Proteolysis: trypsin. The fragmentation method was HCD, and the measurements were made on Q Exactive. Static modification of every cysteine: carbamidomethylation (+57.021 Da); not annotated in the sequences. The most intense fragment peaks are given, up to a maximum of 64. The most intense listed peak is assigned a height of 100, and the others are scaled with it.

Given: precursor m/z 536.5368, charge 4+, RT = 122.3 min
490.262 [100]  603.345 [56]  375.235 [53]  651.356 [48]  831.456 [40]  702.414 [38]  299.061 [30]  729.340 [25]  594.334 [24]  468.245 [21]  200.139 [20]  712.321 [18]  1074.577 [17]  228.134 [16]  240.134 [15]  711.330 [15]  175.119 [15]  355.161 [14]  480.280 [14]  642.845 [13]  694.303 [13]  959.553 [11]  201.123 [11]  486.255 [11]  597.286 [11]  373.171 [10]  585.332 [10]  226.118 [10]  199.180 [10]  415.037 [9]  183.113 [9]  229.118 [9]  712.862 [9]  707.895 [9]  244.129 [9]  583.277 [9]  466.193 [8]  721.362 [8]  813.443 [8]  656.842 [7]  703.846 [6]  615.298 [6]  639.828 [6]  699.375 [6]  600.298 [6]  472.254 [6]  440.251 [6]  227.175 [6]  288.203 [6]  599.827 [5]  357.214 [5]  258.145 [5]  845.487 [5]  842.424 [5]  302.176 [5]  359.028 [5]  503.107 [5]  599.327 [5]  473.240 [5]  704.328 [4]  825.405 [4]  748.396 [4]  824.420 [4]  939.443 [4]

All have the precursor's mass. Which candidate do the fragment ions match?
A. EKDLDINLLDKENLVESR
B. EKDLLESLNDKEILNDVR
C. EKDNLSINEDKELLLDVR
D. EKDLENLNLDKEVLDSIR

Chosen: D (EKDLENLNLDKEVLDSIR). Matched b and y ions by option: 7 for A, 4 for B, 4 for C and 22 for D.

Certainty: high
Assigned peaks: 175.119 [y1+], 288.203 [y2+], 375.235 [y3+], 490.262 [y4+], 603.345 [y5+], 302.176 [y5++], 702.414 [y6+], 831.456 [y7+], 959.553 [y8+], 480.280 [y8++], 1074.577 [y9+], 594.334 [y10++], 651.356 [y11++], 707.895 [y12++], 258.145 [b2+], 373.171 [b3+], 486.255 [b4+], 615.298 [b5+], 729.340 [b6+], 842.424 [b7+], 656.842 [b11++], 721.362 [b12++], 472.254 [y4-H2O+], 473.240 [y4-NH3+], 585.332 [y5-H2O+], 813.443 [y7-H2O+], 642.845 [y11-NH3++], 240.134 [b2-H2O+], 355.161 [b3-H2O+], 468.245 [b4-H2O+], 597.286 [b5-H2O+], 711.330 [b6-H2O+], 712.321 [b6-NH3+], 824.420 [b7-H2O+], 825.405 [b7-NH3+], 939.443 [b8-NH3+], 183.113 [internal-SI-H2O], 200.139 [internal-NL-CO], 201.123 [internal-SI], 228.134 [internal-NL], 229.118 [internal-DL], 244.129 [internal-KD], 357.214 [internal-KDL]